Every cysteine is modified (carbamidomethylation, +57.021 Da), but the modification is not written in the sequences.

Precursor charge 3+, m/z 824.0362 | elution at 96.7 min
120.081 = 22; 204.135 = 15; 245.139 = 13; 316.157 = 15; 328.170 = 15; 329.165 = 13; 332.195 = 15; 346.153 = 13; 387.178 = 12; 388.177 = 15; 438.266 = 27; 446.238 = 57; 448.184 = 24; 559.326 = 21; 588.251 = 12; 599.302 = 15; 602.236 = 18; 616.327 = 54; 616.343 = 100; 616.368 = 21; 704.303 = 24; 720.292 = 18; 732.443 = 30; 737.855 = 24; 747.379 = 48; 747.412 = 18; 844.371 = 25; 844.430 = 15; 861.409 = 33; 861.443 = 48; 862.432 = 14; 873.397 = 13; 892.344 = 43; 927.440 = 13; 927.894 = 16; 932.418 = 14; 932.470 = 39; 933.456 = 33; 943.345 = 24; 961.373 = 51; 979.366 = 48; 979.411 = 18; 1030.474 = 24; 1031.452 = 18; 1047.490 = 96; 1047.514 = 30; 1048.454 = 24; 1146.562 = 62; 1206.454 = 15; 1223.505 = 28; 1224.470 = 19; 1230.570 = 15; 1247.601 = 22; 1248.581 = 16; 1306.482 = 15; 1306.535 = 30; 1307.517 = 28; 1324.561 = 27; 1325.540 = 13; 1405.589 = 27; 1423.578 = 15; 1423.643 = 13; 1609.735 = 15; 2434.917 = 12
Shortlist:
1. GGAFDGNTGDSPFTVDANMGINQGK [very high, 99%]
Formula: C103H156N30O39S; Backbone bonds with an ion: 15 of 24; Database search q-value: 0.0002; From protein: Receptor Mediated Endocytosis family member (D915_004572, A0A2H1CDS8); Location: 408-432; Protein's organism: Fasciola hepatica; Observed mass: 2469.087 Da; Residues whose order the peaks leave open: G1-D5, G6-T8, G9-D10, P12-F13, G24-K25
Fragment ions:
y2: 204.135
y3: 332.195
y4: 446.238
y5: 559.326
y6: 616.343
y7: 747.379
y8: 861.409
y9: 932.470
y10: 1047.490
y11: 1146.562
y12: 1247.601
b5: 448.184
b8: 720.292
b10: 892.344
b11: 979.366
b13: 1223.505
b14: 1324.561
y10-NH3: 1030.474
y12-NH3: 1230.570
y14-NH3(2+): 737.855
b11-H2O: 961.373
b13-NH3: 1206.454
b14-H2O: 1306.535
b14-NH3: 1307.517
b15-H2O: 1405.589
immonium F: 120.081

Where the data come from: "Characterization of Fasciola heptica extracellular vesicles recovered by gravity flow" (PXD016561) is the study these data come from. The biological material was derived from Fasciola hepatica. Experimental condition: material: extracellular vesicles from excretory-secretory products; time: adult stage, 5 h culture; extract: gravity flow dialysis isolation. Protease for the digest: trypsin.